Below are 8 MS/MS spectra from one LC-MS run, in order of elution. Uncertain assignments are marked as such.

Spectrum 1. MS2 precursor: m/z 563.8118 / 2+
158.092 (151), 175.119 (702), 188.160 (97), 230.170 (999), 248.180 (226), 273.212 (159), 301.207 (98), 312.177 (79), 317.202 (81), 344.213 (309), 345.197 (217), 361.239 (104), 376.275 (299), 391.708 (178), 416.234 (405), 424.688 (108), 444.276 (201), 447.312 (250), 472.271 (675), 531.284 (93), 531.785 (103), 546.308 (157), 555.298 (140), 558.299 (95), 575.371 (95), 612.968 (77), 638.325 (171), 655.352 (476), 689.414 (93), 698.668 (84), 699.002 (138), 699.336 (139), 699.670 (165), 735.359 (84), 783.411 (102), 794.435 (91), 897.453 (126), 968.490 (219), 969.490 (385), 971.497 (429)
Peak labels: y1-NH3 158.09; y1 175.12; intact tag 230.17; b1 344.21; a2 444.28; b2 472.27; precursor-NH3 2+ 555.30; y5 558.30; y6-NH3 638.33; y6 655.35; y7 783.41; b5 794.44
Best match: (tmt)-NQPPQTGR
Probability correct: 85%
Could also be: n/a
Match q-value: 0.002
Protein's organism: Drosophila melanogaster

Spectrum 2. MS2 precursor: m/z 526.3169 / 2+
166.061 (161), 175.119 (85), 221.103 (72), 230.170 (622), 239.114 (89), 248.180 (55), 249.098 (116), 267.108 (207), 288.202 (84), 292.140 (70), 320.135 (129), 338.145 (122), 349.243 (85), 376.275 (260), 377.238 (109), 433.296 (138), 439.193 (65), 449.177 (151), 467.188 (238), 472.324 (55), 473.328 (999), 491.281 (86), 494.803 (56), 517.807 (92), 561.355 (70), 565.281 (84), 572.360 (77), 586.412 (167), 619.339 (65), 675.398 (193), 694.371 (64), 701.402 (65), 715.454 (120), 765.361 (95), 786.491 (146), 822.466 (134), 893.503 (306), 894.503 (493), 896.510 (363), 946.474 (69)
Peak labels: intact tag 230.17; a1 349.24; y1 376.28; b1 377.24; y2 433.30; b3 491.28; precursor-NH3 2+ 517.81; y4 561.36; b5 619.34; y6 675.40
Best match: (tmt)-FGGGAGK(tmt)
Probability correct: 60%
Could also be: n/a

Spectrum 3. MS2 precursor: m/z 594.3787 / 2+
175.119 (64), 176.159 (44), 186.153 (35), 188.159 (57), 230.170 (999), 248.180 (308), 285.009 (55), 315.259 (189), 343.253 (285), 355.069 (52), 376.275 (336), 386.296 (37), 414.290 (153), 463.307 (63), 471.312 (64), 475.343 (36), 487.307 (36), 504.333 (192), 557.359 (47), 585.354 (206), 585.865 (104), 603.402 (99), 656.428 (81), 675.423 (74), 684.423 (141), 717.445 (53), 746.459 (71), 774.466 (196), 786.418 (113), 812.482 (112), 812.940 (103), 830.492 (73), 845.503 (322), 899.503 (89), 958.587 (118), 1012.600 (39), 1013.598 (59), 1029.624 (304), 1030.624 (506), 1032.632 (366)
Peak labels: intact tag 230.17; a1 315.26; b1 343.25; y1 376.28; a2 386.30; b2 414.29; b3 471.31; y2-NH3 487.31; y2 504.33; a4 557.36; b4 585.35; precursor-NH3 2+ 585.87; y3 603.40; a5 656.43; b5 684.42; y4 717.45; y5 774.47; b6 812.48; y6 845.50
Best match: (tmt)-LAGNVQK(tmt)
Probability correct: 95%
Could also be: n/a
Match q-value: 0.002
Protein's organism: Drosophila melanogaster

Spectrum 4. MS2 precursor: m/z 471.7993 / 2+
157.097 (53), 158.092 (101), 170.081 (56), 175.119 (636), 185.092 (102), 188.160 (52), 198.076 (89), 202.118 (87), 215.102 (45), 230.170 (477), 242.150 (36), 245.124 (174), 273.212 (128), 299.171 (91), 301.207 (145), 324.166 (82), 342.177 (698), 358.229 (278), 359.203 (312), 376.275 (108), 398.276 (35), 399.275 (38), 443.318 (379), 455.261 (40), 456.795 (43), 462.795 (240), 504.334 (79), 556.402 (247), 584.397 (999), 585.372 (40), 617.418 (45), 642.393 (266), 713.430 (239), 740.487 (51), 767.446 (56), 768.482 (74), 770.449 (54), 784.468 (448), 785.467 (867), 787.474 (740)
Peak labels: int. PS-CO 157.10; y1-NH3 158.09; y1 175.12; int. PS 185.09; intact tag 230.17; y2-NH3 245.12; a1 273.21; b1 301.21; y3-NH3 342.18; b2 358.23; y3 359.20; a3 443.32; y4-NH3 455.26; precursor-H2O 2+ 462.80; a4 556.40; b4 584.40; y5 585.37; y6 642.39; a6 740.49; b6 768.48
Best match: (tmt)-AGLIPSR
Probability correct: 35%
Could also be: n/a

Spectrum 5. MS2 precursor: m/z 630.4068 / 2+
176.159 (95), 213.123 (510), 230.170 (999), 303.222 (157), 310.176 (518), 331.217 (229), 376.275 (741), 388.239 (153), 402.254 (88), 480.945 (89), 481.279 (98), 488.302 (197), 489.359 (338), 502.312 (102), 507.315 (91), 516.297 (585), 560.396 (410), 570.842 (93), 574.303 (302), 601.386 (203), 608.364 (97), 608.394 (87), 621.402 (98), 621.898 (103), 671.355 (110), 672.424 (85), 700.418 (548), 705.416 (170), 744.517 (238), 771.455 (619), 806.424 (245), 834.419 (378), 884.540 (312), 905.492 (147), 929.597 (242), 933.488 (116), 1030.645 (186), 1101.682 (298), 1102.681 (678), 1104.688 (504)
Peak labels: intact tag 230.17; a1 303.22; b1 331.22; y1 376.28; b2 388.24; a3 488.30; y2 489.36; b3 516.30; y3 560.40; precursor-H2O 2+ 621.40; precursor-NH3 2+ 621.90; a5 672.42; b5 700.42; y5 744.52; b6 771.46; b7 884.54; y7 929.60
Best match: (tmt)-TGQLAAIK(tmt)
Probability correct: 85%
Could also be: n/a
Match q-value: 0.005

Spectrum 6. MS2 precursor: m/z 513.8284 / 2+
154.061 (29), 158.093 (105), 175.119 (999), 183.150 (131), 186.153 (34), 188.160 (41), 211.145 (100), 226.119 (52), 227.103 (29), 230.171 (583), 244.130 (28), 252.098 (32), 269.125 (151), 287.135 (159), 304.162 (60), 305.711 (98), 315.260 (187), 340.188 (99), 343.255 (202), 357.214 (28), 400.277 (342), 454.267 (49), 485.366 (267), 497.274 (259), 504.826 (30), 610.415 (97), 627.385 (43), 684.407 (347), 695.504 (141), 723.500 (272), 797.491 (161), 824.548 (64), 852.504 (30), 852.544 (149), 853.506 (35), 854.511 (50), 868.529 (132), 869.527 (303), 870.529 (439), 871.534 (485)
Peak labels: y1-NH3 158.09; y1 175.12; int. LP-CO 183.15; int. LP 211.15; intact tag 230.17; y2-NH3 287.14; y2 304.16; a1 315.26; int. PIE 340.19; b1 343.26; b2 400.28; a3 485.37; y4-NH3 497.27; precursor-H2O 2+ 504.83; b4 610.42; y5 627.39; y6 684.41; a5 695.50; b5 723.50; a6 824.55; b6 852.54
Best match: (tmt)-LGLPIER
Probability correct: 55%
Could also be: (tmt)-LGIPLER 5%
Mass alone cannot separate the I and L versions.

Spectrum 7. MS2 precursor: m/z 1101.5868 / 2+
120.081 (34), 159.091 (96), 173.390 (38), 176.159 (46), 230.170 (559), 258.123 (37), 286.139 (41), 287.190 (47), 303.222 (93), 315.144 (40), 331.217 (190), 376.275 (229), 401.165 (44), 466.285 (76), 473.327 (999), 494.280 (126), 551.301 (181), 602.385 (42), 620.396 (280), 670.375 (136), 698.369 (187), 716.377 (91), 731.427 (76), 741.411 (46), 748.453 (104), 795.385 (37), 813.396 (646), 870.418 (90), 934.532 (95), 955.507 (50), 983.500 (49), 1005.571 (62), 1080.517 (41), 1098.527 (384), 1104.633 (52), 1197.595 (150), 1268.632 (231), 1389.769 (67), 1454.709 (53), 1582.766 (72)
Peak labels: F immonium 120.08; W immonium 159.09; intact tag 230.17; int. AW 258.12; int. DGL 286.14; a1 303.22; int. WQ 315.14; b1 331.22; y1 376.28; int. DGLD 401.17; a2 466.29; y2 473.33; b2 494.28; b3 551.30; y3-H2O 602.39; y3 620.40; a4 670.38; b4 698.37; y4-NH3 731.43; y4 748.45; b5-H2O 795.39; b5 813.40; b6 870.42; y5 934.53; a7 955.51; b7 983.50; y6 1005.57; b8-H2O 1080.52; b8 1098.53; y7 1104.63; b9 1197.60; b10 1268.63; y10 1389.77; b11 1454.71; b12 1582.77
Best match: (tmt)-TYGFDGLDVAWQFPK(tmt)
Probability correct: 99%
Could also be: n/a
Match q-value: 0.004
Protein's organism: Drosophila melanogaster

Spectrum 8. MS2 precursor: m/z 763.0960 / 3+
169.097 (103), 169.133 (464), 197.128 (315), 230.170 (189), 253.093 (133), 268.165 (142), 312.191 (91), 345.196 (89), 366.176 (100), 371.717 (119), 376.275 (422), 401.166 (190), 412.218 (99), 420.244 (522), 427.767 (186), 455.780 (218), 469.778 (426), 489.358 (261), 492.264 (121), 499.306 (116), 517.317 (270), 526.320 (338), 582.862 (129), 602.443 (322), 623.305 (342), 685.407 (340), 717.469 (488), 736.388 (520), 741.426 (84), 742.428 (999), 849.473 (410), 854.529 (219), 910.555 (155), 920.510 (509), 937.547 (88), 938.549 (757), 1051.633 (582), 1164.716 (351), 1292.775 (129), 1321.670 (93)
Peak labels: intact tag 230.17; b1 345.20; int. DIH 366.18; y1 376.28; int. PSTD 401.17; y5 2+ 427.77; y2 489.36; b2 492.26; y3 602.44; b3 623.31; y4 717.47; b4 736.39; b5 849.47; y5 854.53; b6 920.51
Best match: (tmt)-DFMLLAPSTDIHDLIK(tmt)
Probability correct: 99%
Could also be: n/a
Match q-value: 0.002
Protein's organism: Drosophila melanogaster

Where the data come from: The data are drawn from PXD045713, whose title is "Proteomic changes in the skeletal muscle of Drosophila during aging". Sampled organism(s): Drosophila melanogaster. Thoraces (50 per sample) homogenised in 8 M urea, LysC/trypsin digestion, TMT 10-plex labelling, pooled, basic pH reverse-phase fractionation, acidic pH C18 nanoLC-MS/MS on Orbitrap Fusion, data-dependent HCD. Experimental condition: run type: fraction series; strain: w1118; material: thorax (skeletal muscle), male; mixed conditions: age 1 week and 8 weeks; fraction: 1. The proteins had been digested by trypsin. Instrument: Orbitrap Fusion (fragmentation by HCD).